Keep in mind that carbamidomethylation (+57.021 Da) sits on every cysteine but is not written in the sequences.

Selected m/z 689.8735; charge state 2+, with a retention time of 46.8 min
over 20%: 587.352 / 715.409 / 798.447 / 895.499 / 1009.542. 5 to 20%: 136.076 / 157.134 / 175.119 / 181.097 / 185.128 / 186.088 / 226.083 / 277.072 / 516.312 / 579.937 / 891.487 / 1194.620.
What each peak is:
y1: 175.119
y4: 516.312
y5: 587.352
y6: 715.409
y7: 798.447
y8: 895.499
y9: 1009.542
y11: 1194.620
b2: 185.128
a2: 157.134
int PT[Dehydrated]: 181.097
int GQ: 186.088
Proposed peptide: ALGQNPT[Dehydrated]QAEVLR
Reliability: 0.90
Next best: none close
Chemical formula: C59H99N19O19; From protein: Myosin light chain 3 (Myl3, P09542); Observed mass: 1377.732 Da

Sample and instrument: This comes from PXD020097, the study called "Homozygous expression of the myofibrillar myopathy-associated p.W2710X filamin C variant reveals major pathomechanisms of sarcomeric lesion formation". In terms of species, the sample is from Mus musculus. The study examines homozygous knock-in mice carrying the myofibrillar myopathy-associated filamin C p.W2711X truncation to uncover mechanisms of sarcomeric lesion formation. Type I and type II fibers were laser-microdissected from soleus muscle of homozygous and wild-type mice and compared by label-free spectral-counting proteomics. Sample details: material: soleus muscle fiber sarcoplasm, laser-microdissected; extract: tryptic digest. Digestion enzyme: trypsin. Instrument of acquisition: Q Exactive.